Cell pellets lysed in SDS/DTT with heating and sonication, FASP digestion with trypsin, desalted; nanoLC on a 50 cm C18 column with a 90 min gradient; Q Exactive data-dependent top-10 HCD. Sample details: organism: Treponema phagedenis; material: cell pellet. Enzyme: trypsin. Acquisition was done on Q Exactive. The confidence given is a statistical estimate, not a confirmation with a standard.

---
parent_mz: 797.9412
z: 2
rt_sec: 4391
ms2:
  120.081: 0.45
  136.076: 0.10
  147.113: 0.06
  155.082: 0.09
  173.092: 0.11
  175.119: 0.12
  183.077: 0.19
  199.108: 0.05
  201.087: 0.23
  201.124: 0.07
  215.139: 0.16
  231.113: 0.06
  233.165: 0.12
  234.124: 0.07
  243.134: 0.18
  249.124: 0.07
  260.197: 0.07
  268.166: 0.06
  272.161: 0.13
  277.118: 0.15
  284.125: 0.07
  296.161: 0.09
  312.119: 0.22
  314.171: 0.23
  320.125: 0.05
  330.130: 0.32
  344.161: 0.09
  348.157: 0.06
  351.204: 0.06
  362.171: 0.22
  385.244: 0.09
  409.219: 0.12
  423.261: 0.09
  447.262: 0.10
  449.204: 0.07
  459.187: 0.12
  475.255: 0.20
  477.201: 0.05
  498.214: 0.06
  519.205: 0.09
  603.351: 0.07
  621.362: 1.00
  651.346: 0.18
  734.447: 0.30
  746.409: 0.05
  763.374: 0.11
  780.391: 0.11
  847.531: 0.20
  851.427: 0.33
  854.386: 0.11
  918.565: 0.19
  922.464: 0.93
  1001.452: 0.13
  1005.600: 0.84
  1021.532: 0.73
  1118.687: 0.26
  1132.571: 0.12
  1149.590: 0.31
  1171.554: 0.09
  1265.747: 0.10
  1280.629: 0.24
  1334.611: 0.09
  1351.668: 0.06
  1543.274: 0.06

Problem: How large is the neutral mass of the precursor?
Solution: 1593.868 Da, where the mass equals 2 times (m/z − 1.00728).

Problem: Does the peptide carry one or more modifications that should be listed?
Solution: No, nothing to report.

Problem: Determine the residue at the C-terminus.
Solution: That is lysine (K).

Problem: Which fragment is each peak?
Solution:
y(1) +K	147.113
y(2) +I	260.197
y(3) +Y	423.261
y(5) +PT	621.362
y(6) +L	734.447
y(7) +I	847.531
y(8) +A	918.565
y(9) +S	1005.600
y(10) +I	1118.687
y(11) +F	1265.747
b(2) +EA	201.087
b(3) +E	330.130
b(4) +F	477.201
y(5)-18	603.351
b(2)-18	183.077
b(3)-18	312.119
b(4)-18	459.187
a(2)	173.092
a(4)	449.204
internal-PT	199.108
internal-IS	201.124
internal-EF-28	249.124
internal-ISA	272.161
internal-EF	277.118
internal-PTY-18	344.161
internal-AEF	348.157
internal-PTY	362.171
internal-ISAI	385.244
internal-LPTY	475.255
Imm-F	120.081
Imm-Y	136.076

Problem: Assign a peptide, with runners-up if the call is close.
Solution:
1. EAEFISAILPTYIK 99%
Likely interfering peptide: ELAMQVAAEIESFR (2+, m/z 797.40): y(1) 175.119, b(2) 243.134, b(3) 314.171, y(3) 409.219, y(5) 651.346, y(6) 780.391, y(7) 851.427, y(8) 922.464, y(9) 1021.532, y(10) 1149.590, y(11) 1280.629, y(12) 1351.668